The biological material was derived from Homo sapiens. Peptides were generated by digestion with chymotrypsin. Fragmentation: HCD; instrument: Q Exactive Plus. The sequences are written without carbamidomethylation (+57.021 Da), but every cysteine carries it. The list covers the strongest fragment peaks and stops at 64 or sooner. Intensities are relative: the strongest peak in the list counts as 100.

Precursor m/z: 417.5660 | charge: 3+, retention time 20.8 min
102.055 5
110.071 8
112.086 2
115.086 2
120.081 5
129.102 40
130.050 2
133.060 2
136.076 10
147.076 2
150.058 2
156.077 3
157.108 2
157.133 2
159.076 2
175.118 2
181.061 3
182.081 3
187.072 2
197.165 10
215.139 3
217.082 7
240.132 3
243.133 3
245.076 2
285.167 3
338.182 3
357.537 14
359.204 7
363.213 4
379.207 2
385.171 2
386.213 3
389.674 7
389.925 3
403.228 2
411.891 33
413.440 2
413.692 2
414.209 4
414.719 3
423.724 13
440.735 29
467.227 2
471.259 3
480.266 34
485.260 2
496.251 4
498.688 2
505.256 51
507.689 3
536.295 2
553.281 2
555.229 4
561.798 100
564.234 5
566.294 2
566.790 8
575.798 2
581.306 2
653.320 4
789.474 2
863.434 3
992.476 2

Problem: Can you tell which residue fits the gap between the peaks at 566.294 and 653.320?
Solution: The residue matching the gap of 87.026 is serine (S), residue mass 87.032.

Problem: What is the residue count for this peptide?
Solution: Length: 10 residues.

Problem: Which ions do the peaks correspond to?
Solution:
  561.798 y9^2
  505.256 y8^2
  411.891 parent-NH3^3
  440.735 y7^2
  136.076 imm(Y)
  102.055 imm(E)
  496.251 y8-H2O^2
  653.320 y5
  243.133 int. IE
  338.182 y2
  215.139 int. IE-CO
  863.434 y7-NH3
  182.081 y1
  467.227 y3
  553.281 y9-NH3^2
  566.294 y4
  992.476 y8-NH3
  112.086 imm(R-NH3)

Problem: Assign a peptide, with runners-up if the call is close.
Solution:
#1 KIEARSVERY (very strong, 99%)

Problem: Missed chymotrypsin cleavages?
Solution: It has none.

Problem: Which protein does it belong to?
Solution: Unconventional myosin-Va (MYO5A, Q9Y4I1), residues 909 to 918.

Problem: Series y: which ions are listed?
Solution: y1, y2, y3, y4, y5, y7, y8 and y9.

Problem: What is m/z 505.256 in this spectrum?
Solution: m/z 505.256 corresponds to y8^2, i.e. the last 8 residues (EARSVERY), charge 2+.